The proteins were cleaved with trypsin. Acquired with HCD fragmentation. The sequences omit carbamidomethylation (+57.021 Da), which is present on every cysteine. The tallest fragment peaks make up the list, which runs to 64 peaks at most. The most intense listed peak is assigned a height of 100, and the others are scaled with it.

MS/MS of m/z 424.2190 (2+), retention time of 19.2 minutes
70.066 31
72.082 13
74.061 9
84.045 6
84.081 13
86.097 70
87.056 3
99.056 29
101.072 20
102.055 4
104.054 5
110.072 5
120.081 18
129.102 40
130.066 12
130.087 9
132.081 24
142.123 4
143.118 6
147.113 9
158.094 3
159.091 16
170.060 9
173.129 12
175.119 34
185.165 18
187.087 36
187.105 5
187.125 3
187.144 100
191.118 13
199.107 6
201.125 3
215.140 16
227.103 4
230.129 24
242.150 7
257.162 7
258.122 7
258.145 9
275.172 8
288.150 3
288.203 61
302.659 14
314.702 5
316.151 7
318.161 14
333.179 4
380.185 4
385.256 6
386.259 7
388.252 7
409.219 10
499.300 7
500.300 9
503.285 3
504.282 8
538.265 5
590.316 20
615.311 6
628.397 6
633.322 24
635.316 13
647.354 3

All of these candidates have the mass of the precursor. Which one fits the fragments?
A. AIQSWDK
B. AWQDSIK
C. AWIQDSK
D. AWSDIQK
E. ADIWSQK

D

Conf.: near certain, 99%
Labelled peaks: y1 = 147.113; y2 = 275.172; y3 = 388.252; y4 = 503.285; y5 = 590.316; b2 = 258.122; y1-H2O = 129.102; y1-NH3 = 130.087; y2-H2O = 257.162; y2-NH3 = 258.145; y6-NH3++ = 380.185; a2 = 230.129; internal SDI = 316.151; Q-NH3 immonium = 84.045; K-NH3 immonium = 84.081; L/I immonium = 86.097; Q immonium = 101.072; W immonium = 159.091